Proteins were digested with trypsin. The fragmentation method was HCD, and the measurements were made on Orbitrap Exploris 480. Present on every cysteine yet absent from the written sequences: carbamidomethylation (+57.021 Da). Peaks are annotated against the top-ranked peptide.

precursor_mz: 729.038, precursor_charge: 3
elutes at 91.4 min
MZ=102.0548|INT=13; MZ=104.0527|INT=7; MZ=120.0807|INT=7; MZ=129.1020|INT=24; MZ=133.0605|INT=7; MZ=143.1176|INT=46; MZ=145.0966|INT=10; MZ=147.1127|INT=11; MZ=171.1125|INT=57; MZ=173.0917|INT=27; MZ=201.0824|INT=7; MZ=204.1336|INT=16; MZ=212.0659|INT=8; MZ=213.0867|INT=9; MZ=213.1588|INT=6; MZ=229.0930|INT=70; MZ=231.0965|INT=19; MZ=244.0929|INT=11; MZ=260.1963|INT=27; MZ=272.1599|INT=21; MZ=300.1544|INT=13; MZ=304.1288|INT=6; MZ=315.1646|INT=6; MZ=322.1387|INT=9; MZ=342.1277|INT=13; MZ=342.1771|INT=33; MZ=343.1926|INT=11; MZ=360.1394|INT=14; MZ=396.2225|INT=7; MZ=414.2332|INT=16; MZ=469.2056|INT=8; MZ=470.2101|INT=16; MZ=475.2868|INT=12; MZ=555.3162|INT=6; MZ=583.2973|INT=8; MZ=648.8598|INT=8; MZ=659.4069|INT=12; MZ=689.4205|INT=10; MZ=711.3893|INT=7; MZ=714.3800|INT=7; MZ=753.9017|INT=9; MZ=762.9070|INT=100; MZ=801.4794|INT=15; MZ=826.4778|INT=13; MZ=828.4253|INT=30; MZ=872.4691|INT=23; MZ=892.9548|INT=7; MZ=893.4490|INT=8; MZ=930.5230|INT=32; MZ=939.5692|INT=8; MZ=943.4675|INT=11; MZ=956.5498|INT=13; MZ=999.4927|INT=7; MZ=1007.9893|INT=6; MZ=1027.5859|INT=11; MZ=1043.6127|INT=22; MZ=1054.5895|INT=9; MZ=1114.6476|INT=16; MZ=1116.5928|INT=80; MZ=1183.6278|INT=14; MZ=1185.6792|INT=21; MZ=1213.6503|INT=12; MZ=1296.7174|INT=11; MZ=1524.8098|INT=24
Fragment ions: 762.9070 -> y(14)++, 171.1125 -> b(2), 143.1176 -> a(2), 828.4253 -> y(15)++, 1524.8098 -> y(14), 129.1020 -> y(1)-H2O, 272.1599 -> a(3), 231.0965 -> int(ET), 204.1336 -> y(2), 1183.6278 -> y(11), 360.1394 -> int(ETE), 826.4778 -> y(8), 342.1277 -> int(ETE-H2O), 300.1544 -> b(3), 102.0548 -> Imm-E, 475.2868 -> y(5), 943.4675 -> y(17)++, 1296.7174 -> y(12), 147.1127 -> y(1), 689.4205 -> y(7), 753.9017 -> y(14)-H2O++, 1054.5895 -> y(10), 213.0867 -> int(ET-H2O), 648.8598 -> y(12)++, 893.4490 -> y(16)++ M+1, 939.5692 -> y(9), 104.0527 -> Imm-M, 714.3800 -> y(13)++, 892.9548 -> y(16)++, 1007.9893 -> y(18)++
Leading candidate: VAETEMPMLEDLHTIGTIGK
Confidence: probable
Modifications: none | Chemical formula: C94H157N23O32S2 | Calculated monoisotopic mass: 2184.0806 Da | Explained intensity: 49% | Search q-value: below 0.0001 | Order not fixed by the main ion series: V1-A2, T14-I15, G16-I18
Likely co-fragmented peptide: TAVAAIEAAGGSVVKL [z=2] - 173.0917 -> b(2), 260.1963 -> y(2), 414.2332 -> b(5), 659.4069 -> y(7), 801.4794 -> y(9), 930.5230 -> y(10), 1043.6127 -> y(11), 1114.6476 -> y(12), 1185.6792 -> y(13)